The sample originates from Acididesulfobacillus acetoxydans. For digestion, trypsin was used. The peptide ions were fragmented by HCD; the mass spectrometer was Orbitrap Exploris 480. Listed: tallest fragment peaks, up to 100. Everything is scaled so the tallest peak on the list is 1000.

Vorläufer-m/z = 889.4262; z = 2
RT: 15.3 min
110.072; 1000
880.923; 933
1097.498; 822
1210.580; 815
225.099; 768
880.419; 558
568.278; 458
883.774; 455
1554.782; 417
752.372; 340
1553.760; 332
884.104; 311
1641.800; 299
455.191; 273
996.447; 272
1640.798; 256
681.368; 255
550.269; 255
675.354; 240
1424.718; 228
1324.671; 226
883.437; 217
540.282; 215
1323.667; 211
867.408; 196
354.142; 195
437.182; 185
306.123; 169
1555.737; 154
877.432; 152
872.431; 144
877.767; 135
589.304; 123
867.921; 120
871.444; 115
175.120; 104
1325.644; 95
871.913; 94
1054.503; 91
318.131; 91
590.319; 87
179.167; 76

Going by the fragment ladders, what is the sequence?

Charge 2+ and m/z 889.4262 put the neutral mass of the precursor at 1776.838 Da.

We read the y series from the C-terminus, starting from water plus a proton (19.018):
y1 175.120: +156.102 = R
y? 589.304: +414.184 = a gap of unknown composition
y? 752.372: +163.068 = Y
y? 867.408: +115.036 = D
y? 996.447: +129.039 = E
y? 1097.498: +101.051 = T
y? 1210.580: +113.082 = L/I
y? 1323.667: +113.087 = L/I
y? 1424.718: +101.051 = T
y? 1553.760: +129.042 = E
y? 1640.798: +87.038 = S
From the final y ion to the full peptide (MH+): 137.05 = H

b series, read from the N-terminus, beginning at a proton (1.007):
b2 225.099: +224.092 = a gap, perhaps H + S
b3 354.142: +129.043 = E
b4 455.191: +101.049 = T
b5 568.278: +113.087 = L/I
b6 681.368: +113.090 = L/I

From these steps alone: HSETLLTEDY<414.184>R. I and L are not distinguished.

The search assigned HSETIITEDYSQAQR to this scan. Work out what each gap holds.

The gap of 414.184 is SQAQ, calculated 414.186.
Calculated mass 1776.828 Da; observed 1776.838 Da.

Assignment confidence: firm
Assignments:
- 110.072: imm(H)
- 880.923: p-NH3++
- 1097.498: y9
- 1210.580: y10
- 225.099: b2
- 880.419: p-H2O++
- 568.278: b5
- 752.372: y6
- 1553.760: y13
- 1641.800: y14 13C
- 455.191: b4
- 996.447: y8
- 1640.798: y14
- 681.368: b6
- 550.269: b5-H2O
- 1424.718: y12
- 1324.671: y11 13C
- 540.282: a5
- 1323.667: y11
- 867.408: y7
- 354.142: b3
- 437.182: b4-H2O
- 589.304: y5
- 175.120: y1
- 318.131: internal-SET